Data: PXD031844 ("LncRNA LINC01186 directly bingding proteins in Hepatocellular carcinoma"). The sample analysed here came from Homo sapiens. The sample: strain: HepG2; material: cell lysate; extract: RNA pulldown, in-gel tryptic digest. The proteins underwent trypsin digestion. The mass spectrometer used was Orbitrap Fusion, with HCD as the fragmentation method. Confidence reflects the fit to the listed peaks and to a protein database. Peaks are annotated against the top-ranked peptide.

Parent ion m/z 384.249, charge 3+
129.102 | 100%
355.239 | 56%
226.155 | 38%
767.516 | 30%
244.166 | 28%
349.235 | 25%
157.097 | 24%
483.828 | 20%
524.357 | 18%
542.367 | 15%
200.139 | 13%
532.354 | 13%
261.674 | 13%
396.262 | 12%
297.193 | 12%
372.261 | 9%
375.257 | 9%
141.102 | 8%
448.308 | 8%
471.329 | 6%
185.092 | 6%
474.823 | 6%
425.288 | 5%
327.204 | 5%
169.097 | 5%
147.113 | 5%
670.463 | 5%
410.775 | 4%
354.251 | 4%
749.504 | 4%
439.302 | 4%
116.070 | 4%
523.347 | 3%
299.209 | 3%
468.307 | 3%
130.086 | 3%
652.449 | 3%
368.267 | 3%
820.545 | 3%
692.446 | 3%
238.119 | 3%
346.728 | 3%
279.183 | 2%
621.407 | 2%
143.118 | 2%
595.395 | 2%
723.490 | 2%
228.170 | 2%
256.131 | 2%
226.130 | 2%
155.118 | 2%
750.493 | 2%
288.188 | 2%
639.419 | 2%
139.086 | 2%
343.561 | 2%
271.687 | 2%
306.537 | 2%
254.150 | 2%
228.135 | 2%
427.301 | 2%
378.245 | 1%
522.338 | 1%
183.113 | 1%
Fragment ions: 147.113 = y1, 244.166 = y2, 372.261 = y3, 471.329 = y4, 542.367 = y5, 271.687 = y5(2+), 670.463 = y6, 767.516 = y7, 448.308 = y8(2+), 299.209 = y8(3+), 483.828 = y9(2+), 532.354 = y10(2+), 185.092 = b2, 256.131 = b3, 129.102 = y1-H2O, 130.086 = y1-NH3, 226.155 = y2-H2O, 354.251 = y3-H2O, 355.239 = y3-NH3, 750.493 = y7-NH3, 238.119 = b3-H2O, 157.097 = a2, 228.135 = a3, 378.245 = parent-H2O(3+), 141.102 = int PA-CO, 169.097 = int PA, 200.139 = int AK, 228.170 = int VK, 297.193 = int PAK, 396.262 = int PKAV, 425.288 = int AKPK, 427.301 = int KAVK, 522.338 = int PAKPK, 524.357 = int PKAVK, 621.407 = int PKAVKP
Best hit: SPAKPKAVKPK
Certainty: 99%
Chemical formula: C53H95N15O13
Calculated mass: 1149.7234 Da
Explained intensity: 80%
Cleavages seen: 10 of 10
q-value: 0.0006
Observed mass: 1149.725 Da
Stretches of unproven order: none